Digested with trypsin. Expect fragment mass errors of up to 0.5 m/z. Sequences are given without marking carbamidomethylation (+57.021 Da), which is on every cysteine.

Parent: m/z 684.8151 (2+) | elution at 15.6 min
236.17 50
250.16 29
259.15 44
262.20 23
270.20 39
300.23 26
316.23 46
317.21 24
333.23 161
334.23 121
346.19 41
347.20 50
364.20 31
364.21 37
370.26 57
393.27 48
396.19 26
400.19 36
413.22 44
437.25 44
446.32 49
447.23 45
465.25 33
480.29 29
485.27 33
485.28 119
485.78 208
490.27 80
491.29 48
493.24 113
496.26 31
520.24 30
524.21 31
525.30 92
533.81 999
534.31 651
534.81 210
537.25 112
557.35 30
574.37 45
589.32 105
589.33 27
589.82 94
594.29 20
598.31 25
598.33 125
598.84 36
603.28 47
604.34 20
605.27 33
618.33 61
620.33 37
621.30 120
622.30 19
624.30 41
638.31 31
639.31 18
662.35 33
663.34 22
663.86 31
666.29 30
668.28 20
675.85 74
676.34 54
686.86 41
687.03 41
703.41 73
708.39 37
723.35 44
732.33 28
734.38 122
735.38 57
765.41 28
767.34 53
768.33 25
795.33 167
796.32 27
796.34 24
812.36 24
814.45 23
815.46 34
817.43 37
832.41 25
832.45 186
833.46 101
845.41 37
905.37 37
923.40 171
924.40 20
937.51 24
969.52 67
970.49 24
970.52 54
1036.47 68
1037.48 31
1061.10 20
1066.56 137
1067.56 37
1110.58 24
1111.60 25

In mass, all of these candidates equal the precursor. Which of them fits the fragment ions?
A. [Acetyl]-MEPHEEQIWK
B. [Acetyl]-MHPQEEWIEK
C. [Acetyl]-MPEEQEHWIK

Answer: A

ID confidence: 0.99
Ions assigned: 333.23 is y2, 446.32 is y3, 574.37 is y4, 703.41 is y5, 832.45 is y6, 969.52 is y7, 485.28 is y7++, 1066.56 is y8, 533.81 is y8++, 598.33 is y9++, 400.19 is b3, 537.25 is b4, 666.29 is b5, 795.33 is b6, 923.40 is b7, 1036.47 is b8, 316.23 is y2-NH3, 557.35 is y4-NH3, 814.45 is y6-H2O, 815.46 is y6-NH3, 589.32 is y9-H2O++, 905.37 is b7-H2O, 796.32 is b6 isotope, 833.46 is y6 isotope, 924.40 is b7 isotope, 970.49 is y7 isotope, 1037.48 is b8 isotope, 1067.56 is y8 isotope